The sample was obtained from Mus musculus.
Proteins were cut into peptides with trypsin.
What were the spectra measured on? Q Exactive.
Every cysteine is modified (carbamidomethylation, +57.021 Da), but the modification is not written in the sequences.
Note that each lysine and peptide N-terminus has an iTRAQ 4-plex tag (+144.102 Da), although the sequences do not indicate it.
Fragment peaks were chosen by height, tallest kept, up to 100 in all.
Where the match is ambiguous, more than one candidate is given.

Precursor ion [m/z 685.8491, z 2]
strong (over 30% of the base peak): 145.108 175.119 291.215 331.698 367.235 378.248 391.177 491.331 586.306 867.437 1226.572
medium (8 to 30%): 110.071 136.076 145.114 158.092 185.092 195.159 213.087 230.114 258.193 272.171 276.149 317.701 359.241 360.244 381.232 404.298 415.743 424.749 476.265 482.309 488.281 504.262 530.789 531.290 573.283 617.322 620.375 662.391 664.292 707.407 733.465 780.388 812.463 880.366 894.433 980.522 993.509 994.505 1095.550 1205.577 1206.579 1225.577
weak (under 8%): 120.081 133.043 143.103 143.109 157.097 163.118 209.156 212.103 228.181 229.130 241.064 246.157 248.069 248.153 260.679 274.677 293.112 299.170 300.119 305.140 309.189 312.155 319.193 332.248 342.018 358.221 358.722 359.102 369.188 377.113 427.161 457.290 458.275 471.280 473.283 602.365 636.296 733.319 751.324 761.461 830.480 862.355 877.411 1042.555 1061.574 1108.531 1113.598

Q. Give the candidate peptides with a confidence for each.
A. MDICSELSK (0.99)

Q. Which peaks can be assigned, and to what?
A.
133.043: immonium C(cam)
145.108: tag ion
248.153: a1
276.149: b1
291.215: y1
359.102: CSE-18 internal
377.113: CSE internal
378.248: y2
391.177: b2
476.265: a3
491.331: y3
504.262: b3
602.365: y4-18
620.375: y4
636.296: a4
664.292: b4
707.407: y5
733.319: b5-18
751.324: b5
862.355: b6-18
867.437: y6
880.366: b6
980.522: y7
1095.550: y8